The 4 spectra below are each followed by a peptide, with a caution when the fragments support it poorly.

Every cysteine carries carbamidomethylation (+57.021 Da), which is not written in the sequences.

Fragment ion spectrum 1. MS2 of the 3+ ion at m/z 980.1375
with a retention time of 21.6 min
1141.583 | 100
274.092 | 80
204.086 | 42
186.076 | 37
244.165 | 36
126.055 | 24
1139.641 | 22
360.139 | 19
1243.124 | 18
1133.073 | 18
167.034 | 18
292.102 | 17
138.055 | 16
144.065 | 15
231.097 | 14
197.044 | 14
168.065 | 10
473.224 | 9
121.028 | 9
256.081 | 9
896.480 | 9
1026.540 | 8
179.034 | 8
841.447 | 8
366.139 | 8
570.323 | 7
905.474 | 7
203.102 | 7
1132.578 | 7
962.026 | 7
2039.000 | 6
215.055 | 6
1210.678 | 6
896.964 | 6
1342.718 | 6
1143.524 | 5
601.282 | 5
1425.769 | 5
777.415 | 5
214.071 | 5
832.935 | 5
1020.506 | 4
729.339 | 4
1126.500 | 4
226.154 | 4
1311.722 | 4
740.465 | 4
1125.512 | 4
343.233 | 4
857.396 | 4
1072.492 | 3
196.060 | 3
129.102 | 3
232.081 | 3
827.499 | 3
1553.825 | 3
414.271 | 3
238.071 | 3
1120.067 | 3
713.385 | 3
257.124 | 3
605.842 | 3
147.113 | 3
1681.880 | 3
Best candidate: TEELQQQNTAPTNSPTKAVPK, carrying O-linked sugar of composition HexNAc1Hex1NeuAc1 (+656.228 Da) at an undetermined site
Assignment confidence: probable, 90%
Close rivals: none
Matched peaks: {"147.113": "y1", "244.165": "y2", "343.233": "y3", "414.271": "y4", "740.465": "y7", "827.499": "y8", "1139.641": "y11", "570.323": "y11^2+", "1210.678": "y12", "605.842": "y12^2+", "1311.722": "y13", "1425.769": "y14", "713.385": "y14^2+", "1553.825": "y15", "777.415": "y15^2+", "1681.880": "y16", "841.447": "y16^2+", "905.474": "y17^2+", "1026.540": "y19^2+", "231.097": "b2", "360.139": "b3", "473.224": "b4", "601.282": "b5", "729.339": "b6", "857.396": "b7", "1072.492": "b9", "1143.524": "b10", "2039.000": "b19", "129.102": "y1-18", "226.154": "y2-18", "832.935": "y16-17^2+", "896.964": "y17-17^2+", "1125.512": "b10-18", "1126.500": "b10-17", "203.102": "a2", "138.055": "ox HexNAc fragment", "144.065": "ox HexNAc fragment", "168.065": "ox HexNAc-2H2O", "186.076": "ox HexNAc-H2O", "204.086": "ox HexNAc", "274.092": "ox NeuAc-H2O", "292.102": "ox NeuAc", "366.139": "ox HexHexNAc", "1141.583": "Y0^2+", "1243.124": "Y1^2+", "257.124": "int. QQ"}

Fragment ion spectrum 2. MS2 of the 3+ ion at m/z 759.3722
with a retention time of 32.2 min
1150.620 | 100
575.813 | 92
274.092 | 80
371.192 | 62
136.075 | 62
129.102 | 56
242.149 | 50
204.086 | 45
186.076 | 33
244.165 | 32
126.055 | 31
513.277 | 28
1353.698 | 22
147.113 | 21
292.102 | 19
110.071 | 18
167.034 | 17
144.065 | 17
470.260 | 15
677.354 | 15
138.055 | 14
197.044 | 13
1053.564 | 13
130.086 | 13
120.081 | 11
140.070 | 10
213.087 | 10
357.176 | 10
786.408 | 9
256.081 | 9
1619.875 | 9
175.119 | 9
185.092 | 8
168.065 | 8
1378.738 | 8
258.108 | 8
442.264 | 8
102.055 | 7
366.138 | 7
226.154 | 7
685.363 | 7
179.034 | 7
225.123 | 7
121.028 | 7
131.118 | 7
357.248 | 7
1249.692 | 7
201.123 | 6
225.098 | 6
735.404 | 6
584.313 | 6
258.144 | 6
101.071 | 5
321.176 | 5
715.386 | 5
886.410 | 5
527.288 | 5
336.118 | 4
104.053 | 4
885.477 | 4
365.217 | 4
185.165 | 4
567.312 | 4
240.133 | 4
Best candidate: IQEVPPAVTTAPPGSR + O-linked sugar of composition HexNAc1Hex1NeuAc1 (+656.228 Da) (site open)
Assignment confidence: probable, 90%
Close rivals: none
Matched peaks: {"175.119": "y1", "513.277": "y5", "584.313": "y6", "685.363": "y7", "786.408": "y8", "885.477": "y9", "1053.564": "y11", "527.288": "y11^2+", "1150.620": "y12", "575.813": "y12^2+", "1249.692": "y13", "1378.738": "y14", "242.149": "b2", "371.192": "b3", "470.260": "b4", "567.312": "b5", "735.404": "b7", "225.123": "b2-17", "442.264": "a4", "138.055": "ox HexNAc fragment", "144.065": "ox HexNAc fragment", "168.065": "ox HexNAc-2H2O", "186.076": "ox HexNAc-H2O", "204.086": "ox HexNAc", "274.092": "ox NeuAc-H2O", "292.102": "ox NeuAc", "366.138": "ox HexHexNAc", "1619.875": "Y0", "201.123": "int. VT", "258.108": "int. QE", "357.176": "int. QEV", "365.217": "int. VPPA", "101.071": "imm Q", "102.055": "imm E"}

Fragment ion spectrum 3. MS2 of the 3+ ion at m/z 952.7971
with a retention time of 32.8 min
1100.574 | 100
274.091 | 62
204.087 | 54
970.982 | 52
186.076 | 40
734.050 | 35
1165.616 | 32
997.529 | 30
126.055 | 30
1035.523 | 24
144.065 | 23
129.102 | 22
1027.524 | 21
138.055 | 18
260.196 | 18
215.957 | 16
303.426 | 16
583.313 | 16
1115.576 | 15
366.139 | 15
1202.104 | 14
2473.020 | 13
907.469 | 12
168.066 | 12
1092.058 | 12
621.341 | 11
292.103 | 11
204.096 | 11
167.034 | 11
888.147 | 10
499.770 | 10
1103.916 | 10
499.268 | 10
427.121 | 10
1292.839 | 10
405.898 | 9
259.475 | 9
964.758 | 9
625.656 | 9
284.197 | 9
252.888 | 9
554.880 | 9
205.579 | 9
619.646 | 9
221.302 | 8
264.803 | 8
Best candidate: not identified

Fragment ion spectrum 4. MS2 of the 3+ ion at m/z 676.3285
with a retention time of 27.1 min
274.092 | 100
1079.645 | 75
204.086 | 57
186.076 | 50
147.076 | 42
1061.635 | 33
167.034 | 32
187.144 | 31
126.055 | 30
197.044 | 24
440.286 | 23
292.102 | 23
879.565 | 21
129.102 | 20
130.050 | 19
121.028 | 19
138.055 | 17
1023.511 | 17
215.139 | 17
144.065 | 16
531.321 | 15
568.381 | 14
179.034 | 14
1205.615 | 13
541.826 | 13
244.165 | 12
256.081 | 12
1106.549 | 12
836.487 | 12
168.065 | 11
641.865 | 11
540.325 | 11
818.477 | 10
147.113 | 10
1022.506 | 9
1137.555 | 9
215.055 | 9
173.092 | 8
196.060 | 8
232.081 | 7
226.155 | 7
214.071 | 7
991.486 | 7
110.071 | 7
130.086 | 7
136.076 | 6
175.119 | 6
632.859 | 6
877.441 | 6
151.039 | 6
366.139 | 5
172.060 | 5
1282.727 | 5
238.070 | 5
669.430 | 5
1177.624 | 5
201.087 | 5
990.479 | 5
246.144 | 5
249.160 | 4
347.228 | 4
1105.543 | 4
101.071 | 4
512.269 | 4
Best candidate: EAPLT[+947.3230]PKVPK
Assignment confidence: probable, 90%
Close rivals: none
Matched peaks: {"147.113": "y1", "244.165": "y2", "568.381": "y5", "669.430": "y6", "879.565": "y8", "440.286": "y8^2+", "201.087": "b2", "512.269": "b5", "836.487": "b8", "129.102": "y1-18", "130.086": "y1-17", "226.155": "y2-18", "818.477": "b8-18", "173.092": "a2", "138.055": "ox HexNAc fragment", "144.065": "ox HexNAc fragment", "168.065": "ox HexNAc-2H2O", "186.076": "ox HexNAc-H2O", "204.086": "ox HexNAc", "274.092": "ox NeuAc-H2O", "292.102": "ox NeuAc", "366.139": "ox HexHexNAc", "540.325": "Y0^2+", "641.865": "Y1^2+", "1079.645": "Y0", "1282.727": "Y1", "187.144": "int. LT-28", "215.139": "int. LT"}

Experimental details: Digestion of the proteins employed trypsin. MS instrument: Q Exactive HF-X.